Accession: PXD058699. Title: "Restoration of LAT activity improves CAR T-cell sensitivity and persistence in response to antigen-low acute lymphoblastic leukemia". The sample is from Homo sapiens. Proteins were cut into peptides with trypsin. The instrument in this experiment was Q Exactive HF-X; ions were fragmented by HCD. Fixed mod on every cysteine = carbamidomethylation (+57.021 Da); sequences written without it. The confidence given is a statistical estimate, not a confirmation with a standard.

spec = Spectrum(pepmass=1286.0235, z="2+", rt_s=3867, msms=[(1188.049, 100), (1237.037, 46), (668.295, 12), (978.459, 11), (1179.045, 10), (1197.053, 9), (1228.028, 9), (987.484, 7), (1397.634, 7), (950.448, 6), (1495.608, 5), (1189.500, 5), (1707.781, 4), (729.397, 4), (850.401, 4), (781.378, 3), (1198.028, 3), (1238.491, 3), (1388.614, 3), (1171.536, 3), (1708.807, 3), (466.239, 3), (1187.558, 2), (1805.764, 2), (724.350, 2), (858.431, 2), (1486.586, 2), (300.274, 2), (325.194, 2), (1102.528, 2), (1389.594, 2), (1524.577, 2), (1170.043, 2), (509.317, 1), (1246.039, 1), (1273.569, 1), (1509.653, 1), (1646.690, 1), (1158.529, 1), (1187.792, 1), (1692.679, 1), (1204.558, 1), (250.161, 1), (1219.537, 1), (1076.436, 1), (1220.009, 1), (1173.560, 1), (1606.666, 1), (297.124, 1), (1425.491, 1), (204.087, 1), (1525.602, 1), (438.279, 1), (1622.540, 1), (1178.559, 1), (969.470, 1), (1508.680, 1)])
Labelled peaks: 325.194 y3+ | 438.279 y4+ | 509.317 y5+ | 729.397 y7+ | 858.431 y8+ | 987.484 y9+ | 1495.608 y13+ | 250.161 b2+ | 466.239 b4+ | 668.295 b6+ | 781.378 b7+ | 1076.436 b9+ | 969.470 y9-H2O+ | 1171.536 y11-H3PO4+ | 1397.634 y13-H3PO4+ | 1692.679 y15-H3PO4+ | 1805.764 y16-H3PO4+ | 850.401 b8-H3PO4+ | 978.459 b9-H3PO4+ | 1204.558 b11-H3PO4+ | 1486.586 b13-H3PO4+ | 1237.037 precursor-H3PO4++
Rank 1: SR[Label:13C(6)]SESDLS[Phospho]QPES[Phospho]DEEGYALSGR[Label:13C(6)]
P(correct): 0.99
Chemical formula: C84[13C]12H153N29O49P2
Monoisotopic mass: 2570.0250 Da
Explained intensity: 39%
Backbone bonds with an ion: 11 of 21
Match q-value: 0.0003
Source protein: Probable E3 ubiquitin-protein ligase HERC1 (HERC1, Q15751)